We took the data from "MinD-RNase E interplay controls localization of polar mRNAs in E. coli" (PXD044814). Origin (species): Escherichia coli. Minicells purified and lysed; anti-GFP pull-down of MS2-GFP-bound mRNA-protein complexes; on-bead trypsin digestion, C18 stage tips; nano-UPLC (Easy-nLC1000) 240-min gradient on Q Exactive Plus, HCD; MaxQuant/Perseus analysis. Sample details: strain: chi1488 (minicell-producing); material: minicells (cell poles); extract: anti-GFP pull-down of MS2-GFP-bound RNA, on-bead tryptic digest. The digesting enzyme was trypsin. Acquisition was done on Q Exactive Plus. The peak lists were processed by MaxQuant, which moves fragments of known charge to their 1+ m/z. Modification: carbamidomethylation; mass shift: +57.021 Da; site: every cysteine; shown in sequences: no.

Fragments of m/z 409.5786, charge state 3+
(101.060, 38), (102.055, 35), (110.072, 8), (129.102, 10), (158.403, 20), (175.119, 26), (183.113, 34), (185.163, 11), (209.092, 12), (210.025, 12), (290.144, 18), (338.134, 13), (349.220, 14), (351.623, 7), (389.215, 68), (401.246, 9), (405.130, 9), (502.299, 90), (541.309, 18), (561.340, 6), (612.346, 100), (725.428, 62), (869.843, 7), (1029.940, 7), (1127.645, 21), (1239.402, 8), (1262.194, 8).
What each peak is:
ion	m/z
y1	175.119
y2	290.144
y3	389.215
y4	502.299
y10	1127.645
b5	541.309
b6	612.346
b7	725.428
a2	129.102
Call: VGRIDAILVDR
How sure: 99%
PTMs: none; Molecular formula: C53H95N17O16; Precursor mass error: -0.2 ppm; Explained intensity: 61%; From protein: L-cystine-binding protein TcyJ (tcyJ, P0AEM9); Location: 188-198; Observed mass: 1225.714 Da